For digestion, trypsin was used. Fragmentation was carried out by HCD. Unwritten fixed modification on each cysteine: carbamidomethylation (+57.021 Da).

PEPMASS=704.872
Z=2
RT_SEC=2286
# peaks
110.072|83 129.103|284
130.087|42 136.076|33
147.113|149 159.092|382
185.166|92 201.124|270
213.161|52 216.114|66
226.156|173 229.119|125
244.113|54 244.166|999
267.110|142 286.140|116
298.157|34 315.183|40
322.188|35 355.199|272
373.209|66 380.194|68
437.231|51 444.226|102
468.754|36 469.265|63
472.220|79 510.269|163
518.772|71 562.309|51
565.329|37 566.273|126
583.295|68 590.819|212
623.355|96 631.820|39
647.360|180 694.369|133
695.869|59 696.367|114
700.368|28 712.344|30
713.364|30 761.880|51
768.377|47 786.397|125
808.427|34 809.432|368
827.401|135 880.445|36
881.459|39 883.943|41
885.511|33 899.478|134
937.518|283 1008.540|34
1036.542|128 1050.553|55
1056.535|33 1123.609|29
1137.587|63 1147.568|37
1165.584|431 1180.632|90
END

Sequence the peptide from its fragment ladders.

The neutral mass is 1407.729 Da for the 2+ precursor at m/z 704.872.

y series from the C-terminal end, starting value H2O + H+ (19.018):
y1 147.113: +128.095 = K
y2 244.166: +97.053 = P
y3 373.209: +129.043 = E
y4 510.269: +137.060 = H
y5 623.355: +113.086 = L/I
y6 809.432: +186.077 = W
y8 1123.609: +314.177 = tentatively K + W, order unknown
y9 1180.632: +57.023 = G
The last y ion falls 228.10 short of MH+, which corresponds to tentatively D + L/I, or E + V, or M + P, or N + N, order unknown

b-ion series, N-terminus onward, starting at 1.007 (a proton):
b2 229.119: +228.112 = tentatively D + L/I, or E + V, or M + P, order unknown
b3 286.140: +57.021 = G
b4 472.220: +186.080 = W
b6 786.397: +314.177 = tentatively K + W, order unknown
b7 899.478: +113.081 = L/I
b8 1036.542: +137.064 = H
b9 1165.584: +129.042 = E
End of the b ladder to MH+ - H2O: 225.14 = tentatively K + P, order unknown

Across the two ladders, b 472.220 to the complement of y 809.432: 128.09 = K

These singly charged ions give only part of the sequence: [228.112]GWKWLHEPK. Mass does not tell L from I, so L stands for either.

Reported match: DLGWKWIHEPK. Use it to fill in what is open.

- DL: calculated 228.111, observed 228.112
Its calculated mass is 1407.730 Da, and the precursor gives 1407.729.

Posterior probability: 0.99
Matched peaks:
| m/z | ion |
|---|---|
| 147.113 | y1 |
| 244.166 | y2 |
| 373.209 | y3 |
| 510.269 | y4 |
| 623.355 | y5 |
| 809.432 | y6 |
| 469.265 | y7²⁺ |
| 1123.609 | y8 |
| 562.309 | y8²⁺ |
| 1180.632 | y9 |
| 590.819 | y9²⁺ |
| 647.360 | y10²⁺ |
| 229.119 | b2 |
| 286.140 | b3 |
| 472.220 | b4 |
| 786.397 | b6 |
| 899.478 | b7 |
| 1036.542 | b8 |
| 518.772 | b8²⁺ |
| 1165.584 | b9 |
| 583.295 | b9²⁺ |
| 631.820 | b10²⁺ |
| 129.103 | y1-H2O |
| 130.087 | y1-NH3 |
| 226.156 | y2-H2O |
| 355.199 | y3-H2O |
| 1147.568 | b9-H2O |
| 201.124 | a2 |
| 444.226 | a4 |
| 1008.540 | a8 |
| 1137.587 | a9 |
| 695.869 | precursor-H2O²⁺ |
| 696.367 | precursor-NH3²⁺ |
| 267.110 | internal HE |
| 315.183 | internal WK |
| 380.194 | internal IHE |
| 437.231 | internal WIH |
| 565.329 | internal KWIH |
| 566.273 | internal WIHE |
| 110.072 | H immonium |
| 159.092 | W immonium |